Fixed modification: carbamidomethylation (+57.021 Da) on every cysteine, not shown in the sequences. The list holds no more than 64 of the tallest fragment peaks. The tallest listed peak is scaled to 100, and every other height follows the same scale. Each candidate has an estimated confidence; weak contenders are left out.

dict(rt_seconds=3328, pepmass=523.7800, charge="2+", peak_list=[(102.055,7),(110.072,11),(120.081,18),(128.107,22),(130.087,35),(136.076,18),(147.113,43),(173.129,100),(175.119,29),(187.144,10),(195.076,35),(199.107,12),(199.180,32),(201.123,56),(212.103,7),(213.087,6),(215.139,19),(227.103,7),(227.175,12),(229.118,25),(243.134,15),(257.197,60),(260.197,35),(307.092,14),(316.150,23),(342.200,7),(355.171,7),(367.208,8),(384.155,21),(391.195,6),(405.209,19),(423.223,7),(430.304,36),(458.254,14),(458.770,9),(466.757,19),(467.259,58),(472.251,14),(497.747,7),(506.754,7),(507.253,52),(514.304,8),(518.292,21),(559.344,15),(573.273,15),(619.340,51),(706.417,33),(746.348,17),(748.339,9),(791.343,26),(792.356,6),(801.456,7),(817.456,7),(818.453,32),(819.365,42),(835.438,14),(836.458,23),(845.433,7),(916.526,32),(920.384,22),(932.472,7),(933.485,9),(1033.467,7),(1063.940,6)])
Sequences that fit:
1. NPEFEAVIK: 99%
Molecular formula: C48H75N11O15; Intensity explained: 21%; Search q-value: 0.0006; Source protein: Male fertility factor kl5 (kl-5, Q5LJN5); Precursor neutral mass: 1045.545 Da; Order taken from the database: A6-V7
Ion assignments: 147.113 = y1+, 260.197 = y2+, 430.304 = y4+, 559.344 = y5+, 706.417 = y6+, 466.757 = y8++, 212.103 = b2+, 130.087 = y1-NH3+, 195.076 = b2-NH3+, 102.055 = E immonium, 120.081 = F immonium

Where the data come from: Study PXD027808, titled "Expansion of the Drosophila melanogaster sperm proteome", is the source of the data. Organism of origin: Drosophila melanogaster. The sample: strain: w1118; material: sperm from seminal vesicles; time: 7 days old; medium: cornmeal medium. Protease: trypsin. The mass spectrometer was Q Exactive.